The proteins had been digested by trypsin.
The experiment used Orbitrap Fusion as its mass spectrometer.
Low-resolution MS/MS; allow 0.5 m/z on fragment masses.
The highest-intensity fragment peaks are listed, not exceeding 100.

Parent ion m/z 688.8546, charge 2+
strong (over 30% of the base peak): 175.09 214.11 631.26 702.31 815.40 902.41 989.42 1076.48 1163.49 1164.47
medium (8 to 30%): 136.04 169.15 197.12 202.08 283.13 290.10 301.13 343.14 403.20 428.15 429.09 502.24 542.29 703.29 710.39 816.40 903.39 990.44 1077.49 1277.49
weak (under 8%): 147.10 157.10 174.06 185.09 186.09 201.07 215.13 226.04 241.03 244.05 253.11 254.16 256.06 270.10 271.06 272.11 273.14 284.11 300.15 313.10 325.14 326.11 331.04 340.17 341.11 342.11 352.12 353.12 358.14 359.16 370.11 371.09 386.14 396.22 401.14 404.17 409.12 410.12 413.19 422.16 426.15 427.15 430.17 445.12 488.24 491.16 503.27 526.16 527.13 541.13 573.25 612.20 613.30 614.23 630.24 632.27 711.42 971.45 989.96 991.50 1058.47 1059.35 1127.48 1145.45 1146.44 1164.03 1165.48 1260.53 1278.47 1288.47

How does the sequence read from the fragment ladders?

The precursor at m/z 688.8546, charge 2+, has a neutral mass of 1375.695 Da.

y ladder (C-terminus first), start = water + proton (19.018):
y1 175.09: +156.07 = R
y2 290.10: +115.01 = D
y3 403.20: +113.10 = L/I
y4 502.24: +99.04 = V
y5 631.26: +129.02 = E
y6 702.31: +71.05 = A
y7 815.40: +113.09 = L/I
y8 902.41: +87.01 = S
y9 989.42: +87.01 = S
y10 1076.48: +87.06 = S
y11 1163.49: +87.01 = S
y12 1277.49: +114.00 = N
Subtracting the last y ion from MH+: 99.21 = V

b series read N-terminus first; origin at a proton (1.007):
b2 214.11: +213.10 = a gap (could be G + R, or N + V, in either order)
b3 301.13: +87.02 = S

The matched peptide reads VNSSSSLAEVIDR and has a calculated mass of 1375.694 Da. The masses do not tell L from I, so that choice is not read from the ladders.

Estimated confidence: 99%
Ion assignments: 157.10 is y1-H2O, 175.09 is y1, 186.09 is a2, 197.12 is b2-NH3, 214.11 is b2, 283.13 is b3-H2O, 290.10 is y2, 301.13 is b3, 370.11 is b4-H2O, 371.09 is b4-NH3, 386.14 is y3-NH3, 403.20 is y3, 404.17 is y3 M+1, 502.24 is y4, 503.27 is y4 M+1, 613.30 is y5-H2O, 631.26 is y5, 632.27 is y5 M+1, 702.31 is y6, 703.29 is y6 M+1, 815.40 is y7, 816.40 is y7 M+1, 902.41 is y8, 903.39 is y8 M+1, 971.45 is y9-H2O, 989.42 is y9, 1058.47 is y10-H2O, 1059.35 is y10-H2O M+1, 1076.48 is y10, 1077.49 is y10 M+1, 1145.45 is y11-H2O, 1163.49 is y11, 1260.53 is y12-NH3, 1277.49 is y12, 1278.47 is y12 M+1